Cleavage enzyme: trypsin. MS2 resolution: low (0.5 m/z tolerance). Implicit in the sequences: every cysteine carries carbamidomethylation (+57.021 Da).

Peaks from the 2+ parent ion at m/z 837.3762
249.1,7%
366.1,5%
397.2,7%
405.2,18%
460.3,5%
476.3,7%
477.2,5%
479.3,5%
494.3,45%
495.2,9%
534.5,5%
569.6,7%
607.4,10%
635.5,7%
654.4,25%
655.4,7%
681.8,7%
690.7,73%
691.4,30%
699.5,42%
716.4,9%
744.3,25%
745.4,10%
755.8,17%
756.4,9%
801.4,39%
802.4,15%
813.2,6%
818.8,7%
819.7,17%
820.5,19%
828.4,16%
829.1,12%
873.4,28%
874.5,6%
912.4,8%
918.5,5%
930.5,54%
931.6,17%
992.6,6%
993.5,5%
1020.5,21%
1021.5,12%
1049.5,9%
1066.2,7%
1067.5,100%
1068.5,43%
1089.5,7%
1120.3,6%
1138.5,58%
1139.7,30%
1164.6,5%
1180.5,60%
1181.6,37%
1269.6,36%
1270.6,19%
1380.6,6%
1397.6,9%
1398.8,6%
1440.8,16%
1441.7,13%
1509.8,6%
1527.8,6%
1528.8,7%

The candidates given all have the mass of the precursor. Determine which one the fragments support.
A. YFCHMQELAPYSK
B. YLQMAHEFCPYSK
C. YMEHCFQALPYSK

Option B: YLQMAHEFCPYSK.

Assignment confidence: 99%
Annotation:
| m/z | ion |
|---|---|
| 249.1 | a2 |
| 397.2 | y3 |
| 405.2 | b3 |
| 476.3 | y4-H2O |
| 494.3 | y4 |
| 495.2 | y4+i |
| 534.5 | y8²⁺ |
| 607.4 | b5 |
| 635.5 | y10²⁺ |
| 654.4 | y5 |
| 655.4 | y5+i |
| 699.5 | y11²⁺ |
| 716.4 | a6 |
| 744.3 | b6 |
| 745.4 | b6+i |
| 801.4 | y6 |
| 802.4 | y6+i |
| 828.4 | prec-H2O²⁺ |
| 873.4 | b7 |
| 874.5 | b7+i |
| 912.4 | y7-H2O |
| 930.5 | y7 |
| 931.6 | y7+i |
| 992.6 | a8 |
| 1020.5 | b8 |
| 1021.5 | b8+i |
| 1049.5 | y8-H2O |
| 1067.5 | y8 |
| 1068.5 | y8+i |
| 1138.5 | y9 |
| 1139.7 | y9+i |
| 1180.5 | b9 |
| 1181.6 | b9+i |
| 1269.6 | y10 |
| 1270.6 | y10+i |
| 1380.6 | y11-NH3 |
| 1397.6 | y11 |
| 1440.8 | b11 |
| 1441.7 | b11+i |
| 1509.8 | b12-H2O |
| 1527.8 | b12 |
| 1528.8 | b12+i |